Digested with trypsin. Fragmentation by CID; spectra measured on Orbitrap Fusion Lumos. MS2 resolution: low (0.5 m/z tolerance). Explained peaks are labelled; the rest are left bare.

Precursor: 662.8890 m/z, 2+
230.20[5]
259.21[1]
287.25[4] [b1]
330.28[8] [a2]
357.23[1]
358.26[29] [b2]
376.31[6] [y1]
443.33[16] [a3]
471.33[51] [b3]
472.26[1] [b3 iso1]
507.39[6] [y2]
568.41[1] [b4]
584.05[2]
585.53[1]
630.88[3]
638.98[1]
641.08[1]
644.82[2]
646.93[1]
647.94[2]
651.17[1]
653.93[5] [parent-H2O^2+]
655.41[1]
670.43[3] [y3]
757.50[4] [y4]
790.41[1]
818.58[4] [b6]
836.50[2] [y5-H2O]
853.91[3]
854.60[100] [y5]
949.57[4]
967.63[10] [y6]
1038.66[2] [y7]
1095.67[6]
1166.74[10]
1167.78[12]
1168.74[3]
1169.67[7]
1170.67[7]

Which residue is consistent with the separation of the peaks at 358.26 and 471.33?
The interval measures 113.07 and matches leucine or isoleucine (L/I), residue mass 113.08.

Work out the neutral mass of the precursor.
1323.763 Da = 2 × (m/z − 1.00728).

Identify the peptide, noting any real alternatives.
* [TMT6plex]-GAIPSYMK[TMT6plex], 99%

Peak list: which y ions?
y1, y2, y3, y4, y5, y6 and y7.

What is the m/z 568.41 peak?
The signal at m/z 568.41 is annotated b4: the first 4 residues (GAIP), charge 1+.